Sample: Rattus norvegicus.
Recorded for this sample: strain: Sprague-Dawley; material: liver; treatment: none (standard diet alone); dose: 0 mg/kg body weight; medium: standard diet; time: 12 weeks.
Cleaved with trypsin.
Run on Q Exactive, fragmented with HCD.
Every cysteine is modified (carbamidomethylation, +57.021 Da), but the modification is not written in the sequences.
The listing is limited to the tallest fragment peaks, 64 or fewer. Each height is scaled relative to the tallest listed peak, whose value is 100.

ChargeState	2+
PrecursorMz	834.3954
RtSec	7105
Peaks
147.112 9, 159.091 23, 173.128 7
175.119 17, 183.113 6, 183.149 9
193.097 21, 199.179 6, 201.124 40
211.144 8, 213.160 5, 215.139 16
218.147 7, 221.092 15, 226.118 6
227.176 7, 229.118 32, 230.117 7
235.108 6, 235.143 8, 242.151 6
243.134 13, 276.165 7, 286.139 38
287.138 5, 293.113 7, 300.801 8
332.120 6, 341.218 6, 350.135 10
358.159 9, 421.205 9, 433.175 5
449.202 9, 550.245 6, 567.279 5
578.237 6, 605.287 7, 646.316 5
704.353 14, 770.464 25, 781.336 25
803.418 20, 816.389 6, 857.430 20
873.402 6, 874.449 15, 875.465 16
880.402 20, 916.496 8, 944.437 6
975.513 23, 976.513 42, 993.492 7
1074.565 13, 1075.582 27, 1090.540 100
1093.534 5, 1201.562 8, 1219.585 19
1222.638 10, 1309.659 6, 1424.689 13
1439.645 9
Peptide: DLGYEPLVSW[Dioxidation]EEAK (good)
Mods: dioxidation on W10
Cleavages seen: 9 of 13
Observed mass: 1666.776 Da
Stretches of unproven order: D1-L2, S9-E12
Assigned peaks: 1090.540 y9 | 201.124 a2 | 286.139 b3 | 229.118 b2 | 781.336 y6 | 159.091 immonium W | 880.402 y7 | 1219.585 y10 | 350.135 GYE internal | 449.202 b4 | 421.205 a4 | 147.112 y1 | 1201.562 y10-H2O | 218.147 y2 | 993.492 y8 | 578.237 b5